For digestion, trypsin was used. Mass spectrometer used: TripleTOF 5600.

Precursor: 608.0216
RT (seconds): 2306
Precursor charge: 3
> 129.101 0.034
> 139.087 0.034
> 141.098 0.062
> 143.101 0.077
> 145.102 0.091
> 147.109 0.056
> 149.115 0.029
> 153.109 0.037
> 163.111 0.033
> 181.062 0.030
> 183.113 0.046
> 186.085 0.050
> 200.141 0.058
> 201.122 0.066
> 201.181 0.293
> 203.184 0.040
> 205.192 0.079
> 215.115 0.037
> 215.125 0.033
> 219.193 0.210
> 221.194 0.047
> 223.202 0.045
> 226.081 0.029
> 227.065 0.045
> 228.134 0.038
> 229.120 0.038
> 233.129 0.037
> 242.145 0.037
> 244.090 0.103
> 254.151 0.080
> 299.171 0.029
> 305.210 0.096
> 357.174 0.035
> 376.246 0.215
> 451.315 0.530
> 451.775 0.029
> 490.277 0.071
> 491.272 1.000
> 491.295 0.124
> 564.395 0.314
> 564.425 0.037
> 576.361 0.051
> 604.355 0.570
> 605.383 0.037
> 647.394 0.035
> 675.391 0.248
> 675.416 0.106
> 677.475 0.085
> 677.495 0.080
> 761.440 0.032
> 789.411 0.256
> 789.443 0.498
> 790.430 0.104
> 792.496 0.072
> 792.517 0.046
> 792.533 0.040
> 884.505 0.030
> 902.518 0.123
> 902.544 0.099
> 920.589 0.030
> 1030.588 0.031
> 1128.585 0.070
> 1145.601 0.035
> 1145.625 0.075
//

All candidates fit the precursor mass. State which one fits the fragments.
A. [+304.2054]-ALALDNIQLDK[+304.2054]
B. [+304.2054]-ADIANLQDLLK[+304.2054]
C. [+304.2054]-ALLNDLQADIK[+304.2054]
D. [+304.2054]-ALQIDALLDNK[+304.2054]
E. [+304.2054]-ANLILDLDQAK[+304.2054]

Selected: B, [+304.2054]-ADIANLQDLLK[+304.2054].

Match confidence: secure, 99%
Assignments:
* 186.085 = AN internal
* 228.134 = NL internal
* 244.090 = QD internal
* 299.171 = IAN internal
* 305.210 = tag ion
* 357.174 = LQD internal
* 376.246 = b1+
* 451.315 = y1+
* 451.775 = y5-H2O++
* 491.272 = b2+
* 564.395 = y2+
* 576.361 = a3+
* 604.355 = b3+
* 647.394 = a4+
* 675.391 = b4+
* 677.495 = y3+
* 761.440 = a5+
* 789.443 = b5+
* 792.517 = y4+
* 884.505 = b6-H2O+
* 902.518 = b6+
* 902.544 = y5-H2O+
* 1030.588 = b7+
* 1128.585 = b8-NH3+
* 1145.601 = b8+